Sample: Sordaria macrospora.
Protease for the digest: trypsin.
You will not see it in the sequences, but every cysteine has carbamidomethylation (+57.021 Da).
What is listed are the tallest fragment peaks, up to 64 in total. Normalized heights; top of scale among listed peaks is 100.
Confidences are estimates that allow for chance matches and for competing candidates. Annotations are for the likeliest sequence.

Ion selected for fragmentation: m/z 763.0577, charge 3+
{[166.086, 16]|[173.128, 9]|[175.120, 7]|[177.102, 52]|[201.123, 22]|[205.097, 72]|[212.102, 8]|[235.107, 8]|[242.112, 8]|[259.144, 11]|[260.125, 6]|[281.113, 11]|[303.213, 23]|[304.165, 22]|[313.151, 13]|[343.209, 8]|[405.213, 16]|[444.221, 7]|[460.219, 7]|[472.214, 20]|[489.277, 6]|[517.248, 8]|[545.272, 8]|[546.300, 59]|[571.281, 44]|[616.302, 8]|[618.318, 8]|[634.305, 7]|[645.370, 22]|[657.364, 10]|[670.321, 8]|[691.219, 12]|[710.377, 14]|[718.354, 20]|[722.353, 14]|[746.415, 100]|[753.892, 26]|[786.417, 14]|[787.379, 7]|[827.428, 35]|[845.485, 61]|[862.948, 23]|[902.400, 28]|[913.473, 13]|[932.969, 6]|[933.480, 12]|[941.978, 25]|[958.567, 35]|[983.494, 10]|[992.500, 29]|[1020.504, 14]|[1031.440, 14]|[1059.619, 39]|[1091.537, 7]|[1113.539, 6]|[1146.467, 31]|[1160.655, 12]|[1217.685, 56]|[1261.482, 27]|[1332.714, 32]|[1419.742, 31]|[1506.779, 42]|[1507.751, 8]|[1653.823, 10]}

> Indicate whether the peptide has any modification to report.
Nope.

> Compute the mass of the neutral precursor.
2286.151 Da, found by subtracting 1.00728 from the m/z and multiplying the difference by 3.

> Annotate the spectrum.
746.42 is y7 | 205.10 is b2 | 845.49 is y8 | 546.30 is y5 | 1217.69 is y12 | 177.10 is a2 | 1506.78 is y15 | 1059.62 is y10 | 827.43 is y16^2 | 958.57 is y9 | 1332.71 is y13 | 1419.74 is y14 | 992.50 is y20^2 | 753.89 is y15^2 | 941.98 is y19^2 | 303.21 is y2 | 862.95 is y17^2 | 645.37 is y6 | 304.17 is b3 | 201.12 is int VT | 405.21 is b4 | 710.38 is y14^2 | 913.47 is y18^2 | 1160.66 is y11 | 983.49 is y20-18^2 | 173.13 is int VT-28 | 242.11 is int TGT-18 | 235.11 is int FS | 545.27 is b6-18 | 444.22 is b5-18 | 260.13 is int TGT | 932.97 is y19-18^2 | 489.28 is y4

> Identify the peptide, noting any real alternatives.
{"GFVTGTAFSSDGTTLVTVGADRK": 0.99}

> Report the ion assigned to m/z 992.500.
m/z 992.500 is due to y20^2, that is, the last 20 residues (TGTAFSSDGTTLVTVGADRK), charge 2+.

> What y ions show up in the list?
y2, y4, y5, y6, y7, y8, y9, y10, y11, y12, y13, y14, y15, y16, y17, y18, y19 and y20.